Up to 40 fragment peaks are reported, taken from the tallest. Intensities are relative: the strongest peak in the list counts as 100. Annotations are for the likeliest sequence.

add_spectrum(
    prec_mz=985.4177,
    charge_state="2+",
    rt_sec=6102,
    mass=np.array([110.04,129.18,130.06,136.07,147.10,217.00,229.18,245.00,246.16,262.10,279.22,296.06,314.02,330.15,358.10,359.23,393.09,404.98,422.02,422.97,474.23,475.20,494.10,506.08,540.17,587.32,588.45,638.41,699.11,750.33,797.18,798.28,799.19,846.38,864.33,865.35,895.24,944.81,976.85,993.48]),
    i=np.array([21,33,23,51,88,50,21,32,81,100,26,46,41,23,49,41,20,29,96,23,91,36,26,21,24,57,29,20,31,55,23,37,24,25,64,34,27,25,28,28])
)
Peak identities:
* 147.10 = y1 +K
* 246.16 = y2 +V
* 359.23 = y3 +I
* 474.23 = y4 +D
* 587.32 = y5 +I
* 750.33 = y6 +Y
* 864.33 = y7 +N
* 993.48 = y8 +E
* 262.10 = b2 +M(ox)N
* 422.02 = b3 +C(cam)
* 699.11 = b5 +YN
* 229.18 = y2-NH3
* 846.38 = y7-H2O
* 245.00 = b2-NH3
* 404.98 = b3-NH3
* 797.18 = b6-NH3
* 136.07 = Imm-Y
* 422.97 = b3 isotope
* 475.20 = y4 isotope
* 588.45 = y5 isotope
* 865.35 = y7 isotope
ID: M(ox)NC(cam)YNDYENYIDIVK (99%)
PTMs: oxidation on M1 and carbamidomethylation on C3
Chemical formula: C85H124N20O30S2
Error: -1.3 ppm
Bond coverage: 11 of 14
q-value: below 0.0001
Taxon: Mus musculus
Measured neutral mass: 1968.821 Da

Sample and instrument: Organism: Mus musculus. The sample: material: foetal testis; time: embryonic day 16.5; genotype: Spocd1 HA-tagged (Spocd1HA/+); treatment: benzonase; extract: anti-HA immunoprecipitation. Digestion of the proteins employed trypsin. Spectra from Orbitrap Fusion Lumos, fragmentation method HCD. Fragment tolerance: 0.5 m/z.